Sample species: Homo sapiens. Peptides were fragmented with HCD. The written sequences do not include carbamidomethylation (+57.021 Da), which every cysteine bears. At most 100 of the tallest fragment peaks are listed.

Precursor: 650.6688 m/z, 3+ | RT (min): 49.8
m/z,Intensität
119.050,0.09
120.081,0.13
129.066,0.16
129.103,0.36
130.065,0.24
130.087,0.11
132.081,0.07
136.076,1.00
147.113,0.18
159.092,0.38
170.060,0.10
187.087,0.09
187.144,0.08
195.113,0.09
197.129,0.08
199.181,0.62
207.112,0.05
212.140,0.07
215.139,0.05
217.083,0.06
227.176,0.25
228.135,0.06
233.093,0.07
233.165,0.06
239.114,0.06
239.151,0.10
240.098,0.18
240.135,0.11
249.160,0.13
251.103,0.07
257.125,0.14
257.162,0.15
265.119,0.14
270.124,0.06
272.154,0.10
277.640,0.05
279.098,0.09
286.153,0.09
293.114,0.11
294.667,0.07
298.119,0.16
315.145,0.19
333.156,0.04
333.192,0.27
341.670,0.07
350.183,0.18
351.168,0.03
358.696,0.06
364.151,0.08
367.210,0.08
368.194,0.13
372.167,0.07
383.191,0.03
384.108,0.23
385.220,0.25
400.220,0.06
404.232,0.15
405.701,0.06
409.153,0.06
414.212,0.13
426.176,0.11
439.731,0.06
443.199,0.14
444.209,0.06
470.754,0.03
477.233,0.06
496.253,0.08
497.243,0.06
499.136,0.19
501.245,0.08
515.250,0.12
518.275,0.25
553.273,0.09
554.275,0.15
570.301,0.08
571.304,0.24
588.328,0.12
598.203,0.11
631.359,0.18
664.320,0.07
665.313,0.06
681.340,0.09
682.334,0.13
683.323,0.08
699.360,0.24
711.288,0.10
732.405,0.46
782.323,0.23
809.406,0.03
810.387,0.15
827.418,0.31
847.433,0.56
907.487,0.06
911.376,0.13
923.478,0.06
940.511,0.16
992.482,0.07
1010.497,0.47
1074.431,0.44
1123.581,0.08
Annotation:
147.113 y1
333.192 y2
404.232 y3
518.275 y4
631.359 y5
732.405 y6
847.433 y7
1010.497 y8
1123.581 y9
257.162 b2
385.220 b3
571.304 b4
286.153 b4²⁺
699.360 b5
350.183 b5²⁺
827.418 b6
414.212 b6²⁺
940.511 b7
470.754 b7²⁺
809.406 b13²⁺
129.103 y1-H2O
130.087 y1-NH3
501.245 y4-NH3
992.482 y8-H2O
497.243 y8-NH3²⁺
239.151 b2-H2O
240.135 b2-NH3
367.210 b3-H2O
368.194 b3-NH3
554.275 b4-NH3
277.640 b4-NH3²⁺
682.334 b5-NH3
341.670 b5-NH3²⁺
810.387 b6-NH3
405.701 b6-NH3²⁺
923.478 b7-NH3
187.144 int(TL-CO)
197.129 int(TL-H2O)
215.139 int(TL)
217.083 int(DT)
228.135 int(LN)
251.103 int(YD-CO)
257.125 int(QQ)
279.098 int(YD)
315.145 int(QW)
372.167 int(NAW)
400.220 int(TLNA)
444.209 int(DTLN)
136.076 Y immonium
159.092 W immonium
Potential peptides:
- KQQWQQLYDTLNAWK	99%
Intensity explained: 59% | Bond coverage: 13 of 14 | Species: Homo sapiens